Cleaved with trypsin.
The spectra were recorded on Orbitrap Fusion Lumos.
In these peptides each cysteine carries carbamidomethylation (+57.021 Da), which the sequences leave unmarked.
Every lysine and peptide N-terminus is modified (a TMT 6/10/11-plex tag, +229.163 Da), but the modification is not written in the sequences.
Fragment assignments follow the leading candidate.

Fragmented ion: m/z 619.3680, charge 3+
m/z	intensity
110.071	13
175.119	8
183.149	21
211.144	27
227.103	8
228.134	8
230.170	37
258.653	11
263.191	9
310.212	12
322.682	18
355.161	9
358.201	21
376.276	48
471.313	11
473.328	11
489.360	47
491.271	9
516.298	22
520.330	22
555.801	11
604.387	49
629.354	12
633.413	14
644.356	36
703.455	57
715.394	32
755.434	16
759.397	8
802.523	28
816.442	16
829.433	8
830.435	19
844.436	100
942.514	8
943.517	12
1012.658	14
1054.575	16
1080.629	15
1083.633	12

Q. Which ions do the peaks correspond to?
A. 376.276 [y_1+], 489.360 [y_2+], 604.387 [y_3+], 703.455 [y_4+], 802.523 [y_5+], 1012.658 [y_7+], 516.298 [b_3+], 644.356 [b_4+], 715.394 [b_5+], 844.436 [b_6+], 1054.575 [b_8+], 816.442 [a_6+], 183.149 [int. PL-CO], 211.144 [int. PL], 227.103 [int. EP], 310.212 [int. PLV], 230.170 [tag ion]

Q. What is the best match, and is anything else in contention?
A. TGQQAEPLVVDLK (confidence 99%)

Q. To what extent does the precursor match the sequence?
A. Referenced to the computed m/z of 619.3680, the error is +0.1 ppm.